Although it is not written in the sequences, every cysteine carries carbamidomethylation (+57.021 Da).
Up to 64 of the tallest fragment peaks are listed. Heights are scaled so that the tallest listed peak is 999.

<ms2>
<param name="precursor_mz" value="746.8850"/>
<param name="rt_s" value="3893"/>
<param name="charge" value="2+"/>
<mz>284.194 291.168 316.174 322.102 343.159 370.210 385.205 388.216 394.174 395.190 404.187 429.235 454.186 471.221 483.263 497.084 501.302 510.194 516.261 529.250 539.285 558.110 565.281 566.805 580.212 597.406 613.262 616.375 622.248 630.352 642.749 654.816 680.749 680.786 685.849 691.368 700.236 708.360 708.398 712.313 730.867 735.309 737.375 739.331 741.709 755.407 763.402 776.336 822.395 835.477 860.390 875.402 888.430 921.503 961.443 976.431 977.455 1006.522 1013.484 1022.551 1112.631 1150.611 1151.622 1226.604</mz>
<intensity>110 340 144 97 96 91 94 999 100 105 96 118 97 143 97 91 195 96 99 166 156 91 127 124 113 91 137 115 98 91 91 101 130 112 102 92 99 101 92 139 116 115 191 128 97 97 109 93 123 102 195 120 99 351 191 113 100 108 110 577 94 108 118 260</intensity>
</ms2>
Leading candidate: NDIQTSSFVLPSGK
Chance of being right: 90%
Runners-up: nothing close
Formula: C65H105N17O23 | Calculated mass: 1491.7569 Da | Share of listed intensity explained: 36% | Backbone bonds with an ion: 6 of 13 | Protein's organism: Schizosaccharomyces pombe
Fragment ions: {"388.216": "y4", "1022.551": "y10", "921.503": "y9", "291.168": "y3", "501.302": "y5", "471.221": "b4", "566.805": "y11-H2O^2", "875.402": "b8-H2O", "1151.622": "y11 13C", "1150.611": "y11", "454.186": "b4-NH3", "343.159": "b3", "370.210": "y4-H2O"}

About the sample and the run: Taxonomy: Schizosaccharomyces pombe 927. Sample conditions: material: mitochondria; extract: anti-cMyc immunoprecipitate. The protease here was trypsin. Acquired on timsTOF Pro.